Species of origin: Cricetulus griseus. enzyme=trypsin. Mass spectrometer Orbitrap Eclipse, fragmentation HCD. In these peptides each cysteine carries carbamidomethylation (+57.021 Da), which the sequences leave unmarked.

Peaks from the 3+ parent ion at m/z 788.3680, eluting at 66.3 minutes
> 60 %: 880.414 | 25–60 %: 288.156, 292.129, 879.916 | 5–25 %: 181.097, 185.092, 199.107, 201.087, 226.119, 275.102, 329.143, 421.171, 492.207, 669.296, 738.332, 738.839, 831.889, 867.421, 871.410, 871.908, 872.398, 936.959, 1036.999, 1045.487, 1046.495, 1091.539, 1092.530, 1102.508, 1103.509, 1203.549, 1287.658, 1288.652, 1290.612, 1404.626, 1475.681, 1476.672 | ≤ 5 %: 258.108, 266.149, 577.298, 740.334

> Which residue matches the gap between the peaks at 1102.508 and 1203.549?
Between the peaks lies a gap of 101.041, matching threonine (T), for which the residue mass is 101.048.

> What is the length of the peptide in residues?
Its length is 23 residues.

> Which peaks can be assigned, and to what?
669.30 (y6), 740.33 (y7), 1045.49 (y10), 1102.51 (y11), 1203.55 (y12), 1290.61 (y13), 1404.63 (y14), 1475.68 (y15), 738.33 (y15 2+), 879.92 (y18 2+), 292.13 (b2), 421.17 (b3), 492.21 (b4), 1091.54 (y22-H2O 2+), 275.10 (b2-NH3), 871.41 (b8-NH3), 329.14 (int QEA), 738.84 (y15 2+ M+1), 880.41 (y18 2+ M+1), 1046.50 (y10 M+1), 1103.51 (y11 M+1), 1476.67 (y15 M+1)

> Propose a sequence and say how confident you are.
YQEALPSVANSTGPHAASCFGAK
Match confidence: 0.99

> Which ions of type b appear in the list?
b2, b3 and b4.

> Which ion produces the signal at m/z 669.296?
m/z 669.296 is due to y6, that is, the last 6 residues (SCFGAK), charge 1+.

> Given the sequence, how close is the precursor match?
The computed m/z is 788.3743; the error is therefore -8.0 ppm.